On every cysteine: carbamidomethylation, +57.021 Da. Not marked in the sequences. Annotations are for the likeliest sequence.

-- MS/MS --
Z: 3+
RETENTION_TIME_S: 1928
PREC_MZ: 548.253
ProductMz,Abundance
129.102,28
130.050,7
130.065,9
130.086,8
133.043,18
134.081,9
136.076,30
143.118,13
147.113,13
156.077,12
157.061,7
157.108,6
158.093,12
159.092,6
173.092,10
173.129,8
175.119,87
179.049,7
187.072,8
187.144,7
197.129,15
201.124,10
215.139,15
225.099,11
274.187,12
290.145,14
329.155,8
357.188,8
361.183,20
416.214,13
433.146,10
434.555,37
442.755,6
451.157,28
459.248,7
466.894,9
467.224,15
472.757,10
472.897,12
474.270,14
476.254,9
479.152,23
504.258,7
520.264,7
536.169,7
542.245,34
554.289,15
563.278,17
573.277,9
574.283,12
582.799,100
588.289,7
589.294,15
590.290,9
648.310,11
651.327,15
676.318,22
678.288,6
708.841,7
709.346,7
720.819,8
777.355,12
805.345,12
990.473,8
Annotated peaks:
175.12 y1 +R
459.25 y3 +FH
588.29 y4 +E
416.21 y6²⁺ +SR
472.76 y7²⁺ +I
554.29 y8²⁺ +Y
582.80 y9²⁺ +G
651.33 y10²⁺ +H
434.56 y10³⁺
708.84 y11²⁺ +D
472.90 y11³⁺
479.15 b4
536.17 b5 +G
157.11 y1-H2O
158.09 y1-NH3
574.28 y9-NH3²⁺
451.16 a4
542.25 p-H2O³⁺
136.08 immonium Y
709.35 y11²⁺+i
Assignment: (-17.03)-QDDHGYISREFHR
Probability correct: 99%
Molecular formula: C71H99N23O23 | Theoretical neutral mass: 1641.7284 Da | Bonds covered: 9 of 12 | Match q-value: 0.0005 | Protein match: Alpha-crystallin A chain (CRYAA, P02489) | Residues: 104-116

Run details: Organism of origin: Homo sapiens. Sample conditions: material: lens fiber cells; extract: urea-insoluble fraction; lens region: outer nucleus. The digest was prepared with trypsin. How were the spectra acquired? On Q Exactive, using HCD.